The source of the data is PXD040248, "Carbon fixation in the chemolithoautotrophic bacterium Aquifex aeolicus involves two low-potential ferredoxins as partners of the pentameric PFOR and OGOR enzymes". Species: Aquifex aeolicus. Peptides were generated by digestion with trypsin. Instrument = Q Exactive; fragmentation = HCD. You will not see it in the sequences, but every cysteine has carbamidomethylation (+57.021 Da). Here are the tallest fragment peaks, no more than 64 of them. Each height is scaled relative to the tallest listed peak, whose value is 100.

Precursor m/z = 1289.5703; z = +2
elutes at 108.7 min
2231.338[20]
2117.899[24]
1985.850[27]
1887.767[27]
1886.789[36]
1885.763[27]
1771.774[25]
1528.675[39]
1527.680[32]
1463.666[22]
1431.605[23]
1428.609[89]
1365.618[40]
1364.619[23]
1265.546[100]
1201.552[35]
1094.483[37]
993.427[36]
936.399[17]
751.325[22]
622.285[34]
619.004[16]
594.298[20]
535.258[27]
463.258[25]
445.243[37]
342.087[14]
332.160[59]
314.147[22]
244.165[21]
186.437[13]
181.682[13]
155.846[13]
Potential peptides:
- FTTIMVDNEVYGNTGGQESGM[Oxidation]SPK 0.99
Chemical formula: C108H168N28O41S2
Mass error: -4.0 ppm
Explained intensity: 67%
Bond coverage: 13 of 23
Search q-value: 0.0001
Order not shown by the fragments: F1-I4, D7-E9, G12-N13, G16-Q17, G20-S22, P23-K24
Ions assigned: [(244.165, "y2"), (332.160, "b3-H2O"), (445.243, "b4-H2O"), (463.258, "b4"), (535.258, "y5"), (594.298, "b5"), (622.285, "y6"), (751.325, "y7"), (936.399, "y9"), (993.427, "y10"), (1094.483, "y11"), (1201.552, "y13-CH4SO"), (1265.546, "y13"), (1364.619, "y14-CH4SO"), (1428.609, "y14"), (1527.680, "y15"), (1528.675, "y15 isotope"), (1885.763, "y18")]